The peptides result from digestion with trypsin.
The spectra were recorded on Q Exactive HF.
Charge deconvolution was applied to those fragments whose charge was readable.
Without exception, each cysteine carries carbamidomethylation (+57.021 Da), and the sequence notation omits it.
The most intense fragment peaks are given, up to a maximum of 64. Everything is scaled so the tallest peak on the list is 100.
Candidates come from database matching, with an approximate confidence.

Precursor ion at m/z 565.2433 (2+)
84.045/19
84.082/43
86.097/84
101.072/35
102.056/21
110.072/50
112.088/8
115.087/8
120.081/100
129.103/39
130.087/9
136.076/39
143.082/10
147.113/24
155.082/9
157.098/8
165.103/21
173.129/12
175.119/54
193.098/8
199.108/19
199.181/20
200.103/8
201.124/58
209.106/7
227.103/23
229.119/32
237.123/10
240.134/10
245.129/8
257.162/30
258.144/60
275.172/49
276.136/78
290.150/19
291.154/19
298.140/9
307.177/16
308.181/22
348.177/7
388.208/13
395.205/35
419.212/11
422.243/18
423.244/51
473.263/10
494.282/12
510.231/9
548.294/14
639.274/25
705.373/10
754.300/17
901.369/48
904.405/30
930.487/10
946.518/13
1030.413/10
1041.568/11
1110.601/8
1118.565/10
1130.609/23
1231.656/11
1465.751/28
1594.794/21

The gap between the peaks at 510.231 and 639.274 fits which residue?
A residue mass of 129.043, that of glutamate (E), matches the observed gap of 129.043.

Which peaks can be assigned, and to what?
- 175.12: y1
- 395.21: y3
- 510.23: y4
- 639.27: y5
- 754.30: y6
- 901.37: y7
- 1030.41: y8
- 229.12: b2
- 201.12: a2
- 84.05: immonium E-H2O
- 102.06: immonium E
- 112.09: immonium R-NH3
- 120.08: immonium F
- 136.08: immonium Y

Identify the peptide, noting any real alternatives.
VEFDEDGYR 0.99